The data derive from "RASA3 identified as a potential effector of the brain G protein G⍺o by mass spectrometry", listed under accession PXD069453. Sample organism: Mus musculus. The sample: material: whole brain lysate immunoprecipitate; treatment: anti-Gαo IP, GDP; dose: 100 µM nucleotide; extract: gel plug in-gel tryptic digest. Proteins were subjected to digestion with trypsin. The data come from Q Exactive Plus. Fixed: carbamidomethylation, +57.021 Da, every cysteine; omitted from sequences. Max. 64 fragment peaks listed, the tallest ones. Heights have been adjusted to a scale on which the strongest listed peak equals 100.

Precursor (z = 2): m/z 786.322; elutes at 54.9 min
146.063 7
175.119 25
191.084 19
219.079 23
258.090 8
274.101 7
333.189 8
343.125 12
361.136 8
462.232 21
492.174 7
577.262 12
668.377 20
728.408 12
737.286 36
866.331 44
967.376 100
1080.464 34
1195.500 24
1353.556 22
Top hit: MSGTDLTECDEASR (prob. 0.99)
Modifications: only the fixed ones | Elemental formula: C59H98N18O28S2 | Calculated mass: 1570.6239 Da | Source protein: Regulator of G-protein signaling 3 (Rgs3, Q9DC04) | Protein positions: 775-788 | Organism: Mus musculus | Measured neutral mass: 1570.629 Da
Explained peaks:
m/z 967.376: y8
m/z 866.331: y7
m/z 737.286: y6
m/z 1080.464: y9
m/z 175.119: y1
m/z 1195.500: y10
m/z 219.079: b2
m/z 1353.556: y12
m/z 462.232: y4
m/z 191.084: a2
m/z 577.262: y5
m/z 333.189: y3
m/z 258.090: b3-H2O
m/z 361.136: SGTD internal
m/z 492.174: b5
m/z 274.101: GTD internal